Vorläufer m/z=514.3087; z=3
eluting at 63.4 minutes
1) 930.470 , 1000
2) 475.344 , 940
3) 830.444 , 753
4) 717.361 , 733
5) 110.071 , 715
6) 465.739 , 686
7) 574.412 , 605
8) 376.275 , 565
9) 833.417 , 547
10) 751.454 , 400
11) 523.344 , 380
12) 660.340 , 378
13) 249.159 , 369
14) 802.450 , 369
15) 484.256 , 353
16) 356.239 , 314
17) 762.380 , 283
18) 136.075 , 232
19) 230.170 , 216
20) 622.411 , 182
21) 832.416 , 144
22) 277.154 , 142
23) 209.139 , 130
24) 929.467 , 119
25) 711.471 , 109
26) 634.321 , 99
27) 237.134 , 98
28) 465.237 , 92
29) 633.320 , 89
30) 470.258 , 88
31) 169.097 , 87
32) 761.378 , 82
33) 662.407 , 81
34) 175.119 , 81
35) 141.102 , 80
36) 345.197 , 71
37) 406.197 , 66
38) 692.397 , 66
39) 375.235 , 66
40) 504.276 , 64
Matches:
* (+229.16)-DLSDGIHVVK(+229.16) - very strong
Formula: C63[13C]8H119N15[15N]2O20; Calculated monoisotopic mass: 1539.9026 Da; Bonds covered: 7 of 9; Protein match: Cytoskeleton associated protein 4 (CKAP4, A0ABI7ZVG0); Organism: Felis catus; Neutral mass: 1539.904 Da; Order not shown by the fragments: L2-D4
Matched peaks:
1) 930.470 , 1000 (n/a)
2) 475.344 , 940 (y2)
3) 830.444 , 753 (b6)
4) 717.361 , 733 (b5)
5) 110.071 , 715 (imm. H)
6) 465.739 , 686 (n/a)
7) 574.412 , 605 (y3)
8) 376.275 , 565 (y1)
9) 833.417 , 547 (n/a)
10) 751.454 , 400 (n/a)
11) 523.344 , 380 (n/a)
12) 660.340 , 378 (b4)
13) 249.159 , 369 (n/a)
14) 802.450 , 369 (a6)
15) 484.256 , 353 (b7++)
16) 356.239 , 314 (y4++)
17) 762.380 , 283 (n/a)
18) 136.075 , 232 (n/a)
19) 230.170 , 216 (whole tag)
20) 622.411 , 182 (n/a)
21) 832.416 , 144 (n/a)
22) 277.154 , 142 (n/a)
23) 209.139 , 130 (HV-CO internal)
24) 929.467 , 119 (n/a)
25) 711.471 , 109 (y4)
26) 634.321 , 99 (n/a)
27) 237.134 , 98 (HV internal)
28) 465.237 , 92 (n/a)
29) 633.320 , 89 (n/a)
30) 470.258 , 88 (n/a)
31) 169.097 , 87 (n/a)
32) 761.378 , 82 (n/a)
33) 662.407 , 81 (n/a)
34) 175.119 , 81 (n/a)
35) 141.102 , 80 (n/a)
36) 345.197 , 71 (b1)
37) 406.197 , 66 (n/a)
38) 692.397 , 66 (n/a)
39) 375.235 , 66 (n/a)
40) 504.276 , 64 (n/a)

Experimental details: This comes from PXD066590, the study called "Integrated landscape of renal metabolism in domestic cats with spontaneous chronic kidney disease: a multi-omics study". The analysed material came from Felis catus. The sample: material: kidney medulla. Digest: trypsin. Measurements were performed with Orbitrap Fusion Lumos as the instrument.